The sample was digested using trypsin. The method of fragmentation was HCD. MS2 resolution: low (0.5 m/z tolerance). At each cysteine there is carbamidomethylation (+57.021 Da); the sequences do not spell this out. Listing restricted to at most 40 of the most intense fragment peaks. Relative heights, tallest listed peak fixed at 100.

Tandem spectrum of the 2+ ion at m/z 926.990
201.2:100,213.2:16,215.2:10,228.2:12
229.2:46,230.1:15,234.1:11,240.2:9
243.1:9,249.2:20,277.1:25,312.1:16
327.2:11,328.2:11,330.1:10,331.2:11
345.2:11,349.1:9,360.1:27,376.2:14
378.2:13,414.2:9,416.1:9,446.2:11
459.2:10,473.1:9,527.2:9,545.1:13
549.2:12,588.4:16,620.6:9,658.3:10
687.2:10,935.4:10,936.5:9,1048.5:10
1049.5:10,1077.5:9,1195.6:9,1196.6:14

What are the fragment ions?
234.1,y2
349.1,y3
414.2,b4
527.2,b5-H2O
545.1,b5
549.2,y5
658.3,b6
935.4,y9
1048.5,y10
1195.6,y11

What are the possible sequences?
GKLDMLFLADSLSIDSK
Est. probability: 0.99
Other possibilities: -

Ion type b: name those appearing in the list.
b4, b5 and b6.

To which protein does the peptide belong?
N-acetyl-S-(2-succino)cysteine monooxygenase (scmK, P54950), residues 50 to 66.